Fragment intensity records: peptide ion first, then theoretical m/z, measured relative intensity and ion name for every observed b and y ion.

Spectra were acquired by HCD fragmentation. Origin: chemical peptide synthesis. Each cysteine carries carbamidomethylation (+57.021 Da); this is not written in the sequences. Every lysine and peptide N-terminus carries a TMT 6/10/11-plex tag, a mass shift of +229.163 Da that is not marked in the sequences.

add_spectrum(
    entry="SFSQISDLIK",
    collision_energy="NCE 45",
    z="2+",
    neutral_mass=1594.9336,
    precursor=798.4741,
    mzs=[317.202, 376.276, 464.271, 489.360, 551.303, 602.444, 679.361, 792.445, 804.503, 994.504, 1107.588],
    intensities=[93, 100, 42, 39, 50, 37, 77, 19, 17, 53, 8],
    label=["b1", "y1", "b2", "y2", "b3", "y3", "b4", "b5", "y5", "b7", "b8"]
)

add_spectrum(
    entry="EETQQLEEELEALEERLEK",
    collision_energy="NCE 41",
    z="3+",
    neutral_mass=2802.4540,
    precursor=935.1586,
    mzs=[359.213, 376.276, 387.755, 452.277, 488.255, 505.318, 589.303, 608.859, 618.402, 717.362, 729.922, 774.503, 794.443, 845.420, 858.964, 903.546, 923.486, 958.504, 980.028, 1032.589, 1087.547, 1145.673, 1216.710, 1458.837],
    intensities=[63, 100, 32, 34, 90, 44, 45, 37, 32, 76, 15, 10, 10, 90, 15, 20, 9, 32, 8, 8, 21, 6, 15, 8],
    label=["b1", "y1", "y4++", "y5++", "b2", "y2", "b3", "y8++", "y3", "b4", "y10++", "y4", "y11++", "b5", "y12++", "y5", "y13++", "b6", "y14++", "y6", "b7", "y7", "y8", "y10"]
)

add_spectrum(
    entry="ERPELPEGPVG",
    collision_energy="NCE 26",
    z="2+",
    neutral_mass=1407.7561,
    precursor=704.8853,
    mzs=[175.108, 272.160, 329.182, 359.213, 427.750, 476.277, 515.314, 540.798, 555.277, 569.309, 617.835, 667.369, 668.361, 741.409, 854.493, 894.457, 1050.558, 1080.589, 1137.610],
    intensities=[1, 14, 10, 2, 5, 6, 6, 51, 25, 18, 30, 100, 9, 14, 28, 4, 4, 21, 24],
    label=["y2", "y3", "y4", "b1", "b5++", "b6++", "b2", "b7++", "y6", "b8++", "b9++", "b10++", "y7", "b4", "b5", "y9", "y10", "b7", "b8"]
)

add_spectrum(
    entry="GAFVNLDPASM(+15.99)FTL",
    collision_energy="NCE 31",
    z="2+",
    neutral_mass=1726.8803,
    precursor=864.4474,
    mzs=[233.150, 287.192, 358.229, 380.218, 505.297, 527.253, 604.366, 614.285, 718.409, 782.375, 831.493, 946.520, 1043.572, 1114.609, 1201.641, 1348.677],
    intensities=[5, 1, 4, 3, 9, 1, 14, 1, 17, 8, 17, 100, 2, 14, 6, 3],
    label=["y2", "b1", "b2", "y3", "b3", "y4", "b4", "y5", "b5", "y7", "b6", "b7", "b8", "b9", "b10", "b11"]
)

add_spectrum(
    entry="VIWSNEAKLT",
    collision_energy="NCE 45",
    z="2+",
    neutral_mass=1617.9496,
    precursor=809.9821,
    mzs=[329.239, 442.323, 590.407, 628.402, 661.445, 693.911, 715.434, 790.487, 829.477, 904.530, 958.520, 991.562, 1029.557, 1177.641],
    intensities=[100, 45, 6, 9, 5, 2, 7, 1, 5, 1, 7, 2, 3, 2],
    label=["b1", "b2", "y3", "b3", "y4", "b8++", "b4", "y5", "b5", "y6", "b6", "y7", "b7", "y8"]
)

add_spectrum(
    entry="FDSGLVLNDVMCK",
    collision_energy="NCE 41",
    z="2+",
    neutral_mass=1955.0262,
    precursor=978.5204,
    mzs=[376.276, 377.239, 492.266, 536.306, 579.298, 636.319, 667.347, 749.403, 766.415, 848.472, 881.442, 961.556, 995.485, 1108.569, 1190.625],
    intensities=[79, 29, 100, 48, 26, 81, 39, 96, 32, 61, 8, 17, 12, 12, 25],
    label=["y1", "b1", "b2", "y2", "b3", "b4", "y3", "b5", "y4", "b6", "y5", "b7", "y6", "y7", "b9"]
)

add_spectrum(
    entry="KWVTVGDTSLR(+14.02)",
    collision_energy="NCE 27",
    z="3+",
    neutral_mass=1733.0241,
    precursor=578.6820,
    mzs=[189.135, 294.218, 302.219, 387.257, 436.792, 487.315, 490.298, 536.850, 565.360, 605.325, 622.874, 662.347, 673.398, 716.914, 761.415, 773.456, 862.463, 961.531, 1147.611],
    intensities=[28, 17, 2, 18, 67, 29, 47, 26, 6, 3, 100, 19, 6, 23, 8, 17, 25, 4, 6],
    label=["y1", "b1++", "y2", "b2++", "b3++", "b4++", "y4", "b5++", "b6++", "y5", "b7++", "y6", "b8++", "b9++", "y7", "b10++", "y8", "y9", "y10"]
)